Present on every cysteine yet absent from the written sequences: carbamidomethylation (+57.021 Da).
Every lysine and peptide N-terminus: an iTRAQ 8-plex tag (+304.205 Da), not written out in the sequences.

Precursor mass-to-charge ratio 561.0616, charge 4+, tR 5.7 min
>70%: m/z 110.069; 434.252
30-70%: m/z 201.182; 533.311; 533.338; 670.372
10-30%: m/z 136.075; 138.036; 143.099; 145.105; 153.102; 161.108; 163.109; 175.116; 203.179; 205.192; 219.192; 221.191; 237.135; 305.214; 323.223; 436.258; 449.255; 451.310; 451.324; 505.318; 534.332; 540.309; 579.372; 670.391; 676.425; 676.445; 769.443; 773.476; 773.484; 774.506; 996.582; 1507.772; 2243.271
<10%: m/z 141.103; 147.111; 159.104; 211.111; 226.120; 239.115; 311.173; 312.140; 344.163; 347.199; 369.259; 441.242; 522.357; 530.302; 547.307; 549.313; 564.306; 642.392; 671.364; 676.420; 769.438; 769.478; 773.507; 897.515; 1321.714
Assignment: EVHVQVTHSM[Oxidation]PPQK
Confidence: secure, 99%
Modified residues: oxidation on M10
Formula: C84[13C]14H161N27[15N]2O28S
Error: -1.1 ppm
Cleavages seen: 11 of 13
Order taken from the database: V2-H3, H8-S9
Peak labels: 451.324 y1, 579.372 y2, 676.425 y3, 773.484 y4, 434.252 b1, 670.391 b3, 769.443 b4, 897.515 b5, 449.255 b5^2, 996.582 b6, 549.313 b7^2, 1321.714 b9, 441.242 b9^3, 564.306 y7-17^2, 540.309 b7-18^2, 642.392 a3, 110.069 imm H, 305.214 intact tag

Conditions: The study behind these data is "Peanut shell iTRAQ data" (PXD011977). Origin (species): Arachis hypogaea. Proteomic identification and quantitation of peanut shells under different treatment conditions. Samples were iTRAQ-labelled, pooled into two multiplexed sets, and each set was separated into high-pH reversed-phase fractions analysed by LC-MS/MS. The sample: run type: fraction series; material: shell; extract: high-pH reversed-phase peptide fraction; itraq channels: mixed treatment conditions. Protein cleavage by trypsin. Measured on TripleTOF 5600.